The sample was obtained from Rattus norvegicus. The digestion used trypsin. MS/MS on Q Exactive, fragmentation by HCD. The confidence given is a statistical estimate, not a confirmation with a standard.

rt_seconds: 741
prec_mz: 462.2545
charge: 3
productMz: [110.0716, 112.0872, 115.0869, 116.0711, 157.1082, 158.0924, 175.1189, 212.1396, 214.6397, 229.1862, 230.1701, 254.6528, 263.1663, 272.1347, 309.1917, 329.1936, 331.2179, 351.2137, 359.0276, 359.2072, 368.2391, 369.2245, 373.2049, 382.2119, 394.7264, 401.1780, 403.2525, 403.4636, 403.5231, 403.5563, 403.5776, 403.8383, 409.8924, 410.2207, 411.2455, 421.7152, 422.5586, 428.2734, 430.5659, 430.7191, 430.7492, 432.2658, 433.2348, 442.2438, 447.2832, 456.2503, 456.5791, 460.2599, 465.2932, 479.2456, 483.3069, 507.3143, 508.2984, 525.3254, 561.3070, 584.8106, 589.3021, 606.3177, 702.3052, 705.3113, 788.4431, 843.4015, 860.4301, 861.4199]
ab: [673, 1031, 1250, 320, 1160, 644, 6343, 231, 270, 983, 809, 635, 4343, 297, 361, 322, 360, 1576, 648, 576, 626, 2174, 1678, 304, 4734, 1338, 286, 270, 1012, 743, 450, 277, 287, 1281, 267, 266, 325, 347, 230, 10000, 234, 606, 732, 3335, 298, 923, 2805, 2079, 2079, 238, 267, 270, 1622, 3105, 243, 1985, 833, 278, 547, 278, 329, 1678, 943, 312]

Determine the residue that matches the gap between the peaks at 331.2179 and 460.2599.
Observed 129.0420, residue mass 129.0426, matched to glutamate (E).

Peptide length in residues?
Residues: 9.

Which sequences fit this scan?
(+229.16)-TEERDPPRR [99%]

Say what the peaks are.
[(112.09, "imm R-17"), (157.11, "y1-18"), (158.09, "y1-17"), (175.12, "y1"), (214.64, "y3^2+"), (230.17, "whole tag"), (254.65, "y4-17^2+"), (263.17, "y4^2+"), (272.13, "internal RD"), (331.22, "b1"), (351.21, "internal PPR"), (373.20, "b4^2+"), (401.18, "internal ERD"), (411.25, "y3-17"), (421.72, "b5-18^2+"), (428.27, "y3"), (430.72, "b5^2+"), (432.27, "a2"), (456.25, "precursor-18^3+"), (456.58, "precursor-17^3+"), (460.26, "b2"), (479.25, "b6^2+"), (507.31, "y4-18"), (508.30, "y4-17"), (525.33, "y4"), (561.31, "a3"), (589.30, "b3"), (843.40, "b5-17"), (860.43, "b5")]

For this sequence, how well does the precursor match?
Theoretical m/z = 462.2547, thus error = -0.4 ppm.

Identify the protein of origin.
Eukaryotic translation initiation factor 3 subunit A (Eif3a, Q1JU68), residues 1295 to 1303; it is shared, with other genes numbering 1.

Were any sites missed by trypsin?
2; cleavage was missed after R4 and R8.